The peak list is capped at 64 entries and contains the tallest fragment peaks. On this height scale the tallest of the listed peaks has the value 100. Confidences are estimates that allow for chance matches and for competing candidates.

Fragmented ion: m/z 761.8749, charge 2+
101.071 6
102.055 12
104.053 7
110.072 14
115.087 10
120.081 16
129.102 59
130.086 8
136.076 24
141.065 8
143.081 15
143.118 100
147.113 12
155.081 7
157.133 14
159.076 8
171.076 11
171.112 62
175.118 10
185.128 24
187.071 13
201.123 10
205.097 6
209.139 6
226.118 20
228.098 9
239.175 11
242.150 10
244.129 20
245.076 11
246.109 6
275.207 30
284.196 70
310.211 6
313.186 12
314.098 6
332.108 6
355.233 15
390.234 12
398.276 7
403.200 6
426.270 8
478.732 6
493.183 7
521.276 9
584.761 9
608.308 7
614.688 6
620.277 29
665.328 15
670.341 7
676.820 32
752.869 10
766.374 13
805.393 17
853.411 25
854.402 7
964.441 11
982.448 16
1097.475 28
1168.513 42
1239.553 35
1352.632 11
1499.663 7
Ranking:
1) GILAADESTGSMDKK (0.99)
PTMs: none
Molecular formula: C62H107N17O25S
Mass error: +0.5 ppm
Explained intensity: 79%
Backbone bonds with an ion: 13 of 14
Source protein: Fructose-bisphosphate aldolase (bma-aldo-1, A0A0H5S7G0)
Organism: Brugia malayi
Order taken from the database: G1-I2
Marked peaks: 147.113: y1; 275.207: y2; 390.234: y3; 521.276: y4; 608.308: y5; 665.328: y6; 766.374: y7; 853.411: y8; 982.448: y9; 1097.475: y10; 1168.513: y11; 584.761: y11²⁺; 1239.553: y12; 620.277: y12²⁺; 1352.632: y13; 676.820: y13²⁺; 171.112: b2; 284.196: b3; 355.233: b4; 426.270: b5; 670.341: b7; 129.102: y1-H2O; 130.086: y1-NH3; 964.441: y9-H2O; 143.118: a2; 398.276: a5; 752.869: prec-H2O²⁺; 115.087: internal AA-CO; 141.065: internal TG-H2O; 143.081: internal AA; 157.133: internal LA-CO; 159.076: internal TG; 185.128: internal LA; 187.071: internal AD; 228.098: internal STG-H2O; 244.129: internal DK; 245.076: internal DE; 246.109: internal STG; 314.098: internal DES-H2O; 332.108: internal DES; 102.055: E immonium; 104.053: M immonium

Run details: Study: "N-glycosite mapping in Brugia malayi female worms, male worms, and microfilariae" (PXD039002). The sample was taken from Brugia malayi. Conditions of this sample: material: whole worms; time: adult male; treatment: PNGase F deglycosylation in 18O water; extract: total tryptic peptides (no enrichment). The protease here was trypsin. Data were collected on Q Exactive.